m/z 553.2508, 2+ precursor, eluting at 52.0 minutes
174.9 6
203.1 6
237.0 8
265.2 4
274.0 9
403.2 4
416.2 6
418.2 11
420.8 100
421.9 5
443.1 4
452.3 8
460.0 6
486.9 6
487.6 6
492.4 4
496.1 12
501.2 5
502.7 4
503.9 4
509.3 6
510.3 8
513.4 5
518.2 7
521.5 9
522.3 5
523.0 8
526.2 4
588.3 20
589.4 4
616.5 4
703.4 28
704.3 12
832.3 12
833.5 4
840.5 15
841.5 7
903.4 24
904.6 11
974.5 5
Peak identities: 203.1 [b2] | 274.0 [b3] | 403.2 [b4] | 418.2 [y3] | 452.3 [y8++] | 518.2 [b5] | 588.3 [y5] | 589.4 [y5 iso1] | 703.4 [y6] | 704.3 [y6 iso1] | 832.3 [y7] | 833.5 [y7 iso1] | 903.4 [y8] | 904.6 [y8 iso1] | 974.5 [y9]
Putative IDs:
- MAAEDGINER [99%]
Molecular formula: C43H72N14O18S
Error: +0.1 ppm
Neutral mass: 1104.487 Da

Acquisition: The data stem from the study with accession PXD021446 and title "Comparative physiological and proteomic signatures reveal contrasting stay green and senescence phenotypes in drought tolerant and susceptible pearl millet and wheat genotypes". Species in the dataset: Triticum aestivum and [Pennisetum] glaucum subsp. monodii. Experimental condition: extract: total protein, SDS-PAGE pre-fractionated, in-gel tryptic digest. The sample was digested using trypsin. Fragmentation: CID; instrument: LTQ Orbitrap Elite. The fragment scans are low resolution (about ±0.5 m/z).